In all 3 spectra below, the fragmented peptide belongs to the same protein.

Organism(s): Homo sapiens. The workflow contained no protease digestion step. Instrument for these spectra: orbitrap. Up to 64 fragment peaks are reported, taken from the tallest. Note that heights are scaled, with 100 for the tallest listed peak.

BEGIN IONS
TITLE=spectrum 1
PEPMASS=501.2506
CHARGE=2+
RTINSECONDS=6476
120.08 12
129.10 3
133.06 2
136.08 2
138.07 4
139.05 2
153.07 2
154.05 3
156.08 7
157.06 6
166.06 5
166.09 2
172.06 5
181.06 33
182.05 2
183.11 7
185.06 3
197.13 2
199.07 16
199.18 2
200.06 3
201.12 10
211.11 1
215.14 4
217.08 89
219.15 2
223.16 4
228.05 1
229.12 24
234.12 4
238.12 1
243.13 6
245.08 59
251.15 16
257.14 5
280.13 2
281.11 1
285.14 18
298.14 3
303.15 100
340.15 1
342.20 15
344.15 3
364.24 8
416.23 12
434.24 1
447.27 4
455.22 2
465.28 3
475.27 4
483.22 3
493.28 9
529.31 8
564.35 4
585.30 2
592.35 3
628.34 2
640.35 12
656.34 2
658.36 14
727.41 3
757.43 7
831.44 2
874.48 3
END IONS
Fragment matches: 166.09 [y(1)], 303.15 [y(2)], 416.23 [y(3)], 529.31 [y(4)], 658.36 [y(5)], 757.43 [y(6)], 245.08 [b(2)], 344.15 [b(3)], 285.14 [y(2)-H2O], 640.35 [y(5)-H2O], 217.08 [a(2)], 201.12 [int. EV-CO], 211.11 [int. EV-H2O], 215.14 [int. EL-CO], 223.16 [int. IH-CO], 229.12 [int. EV], 243.13 [int. EL], 251.15 [int. IH], 342.20 [int. VEL], 364.24 [int. LIH], 493.28 [int. ELIH], 120.08 [immonium F]
Match: DEVELIHF (prob. 99%)

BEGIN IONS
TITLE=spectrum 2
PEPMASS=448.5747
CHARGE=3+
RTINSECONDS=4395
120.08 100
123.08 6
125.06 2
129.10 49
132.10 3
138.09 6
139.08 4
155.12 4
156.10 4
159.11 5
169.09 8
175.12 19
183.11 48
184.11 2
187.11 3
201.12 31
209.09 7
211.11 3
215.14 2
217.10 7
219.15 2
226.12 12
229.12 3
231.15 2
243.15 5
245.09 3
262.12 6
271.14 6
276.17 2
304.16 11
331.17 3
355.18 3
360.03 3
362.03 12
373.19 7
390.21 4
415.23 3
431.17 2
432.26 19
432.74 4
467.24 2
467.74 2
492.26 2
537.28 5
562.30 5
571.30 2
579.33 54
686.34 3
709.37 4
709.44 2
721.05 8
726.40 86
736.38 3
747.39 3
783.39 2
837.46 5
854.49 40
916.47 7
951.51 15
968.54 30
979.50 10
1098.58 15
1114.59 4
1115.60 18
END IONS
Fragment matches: 175.12 [y(1)], 304.16 [y(2)], 432.26 [y(3)], 579.33 [y(4)], 726.40 [y(5)], 854.49 [y(6)], 968.54 [y(7)], 1115.60 [y(8)], 229.12 [b(2)], 415.23 [y(3)-NH3], 562.30 [y(4)-NH3], 709.37 [y(5)-NH3], 837.46 [y(6)-NH3], 951.51 [y(7)-NH3], 1098.58 [y(8)-NH3], 211.11 [b(2)-H2O], 747.39 [b(6)-H2O], 201.12 [a(2)], 243.15 [int. NK], 262.12 [int. FN], 276.17 [int. KF], 390.21 [int. FNK], 537.28 [int. FNKF], 120.08 [immonium F]
Match: EVFNKFFKER (prob. 99%)

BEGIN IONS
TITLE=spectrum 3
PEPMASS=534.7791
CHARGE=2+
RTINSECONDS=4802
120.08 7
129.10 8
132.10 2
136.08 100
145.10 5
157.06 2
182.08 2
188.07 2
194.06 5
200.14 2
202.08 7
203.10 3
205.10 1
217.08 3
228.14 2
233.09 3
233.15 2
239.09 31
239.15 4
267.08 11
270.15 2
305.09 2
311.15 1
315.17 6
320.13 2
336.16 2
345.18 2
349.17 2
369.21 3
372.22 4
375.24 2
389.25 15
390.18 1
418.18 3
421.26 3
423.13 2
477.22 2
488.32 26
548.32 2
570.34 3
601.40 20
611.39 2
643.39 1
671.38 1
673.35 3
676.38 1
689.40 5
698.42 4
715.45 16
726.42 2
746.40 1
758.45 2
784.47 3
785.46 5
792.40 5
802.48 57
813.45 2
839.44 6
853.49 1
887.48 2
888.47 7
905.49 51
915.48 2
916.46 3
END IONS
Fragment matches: 132.10 [y(1)], 233.15 [y(2)], 389.25 [y(3)], 488.32 [y(4)], 601.40 [y(5)], 715.45 [y(6)], 802.48 [y(7)], 905.49 [y(8)], 267.08 [b(2)], 372.22 [y(3)-NH3], 698.42 [y(6)-NH3], 784.47 [y(7)-H2O], 785.46 [y(7)-NH3], 887.48 [y(8)-H2O], 888.47 [y(8)-NH3], 239.09 [a(2)], 200.14 [int. NL-CO], 202.08 [int. SN], 228.14 [int. NL], 305.09 [int. CSN], 315.17 [int. SNL], 418.18 [int. CSNL], 136.08 [immonium Y]
Match: YCSNLVRTL (prob. 99%)

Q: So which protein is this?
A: FACT complex subunit SPT16 (SUPT16H, Q9Y5B9).

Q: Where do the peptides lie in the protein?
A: EVFNKFFKER (192-201), YCSNLVRTL (282-290), DEVELIHF (838-845).

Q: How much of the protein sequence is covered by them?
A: 27 of 1047 residues, which is 3%.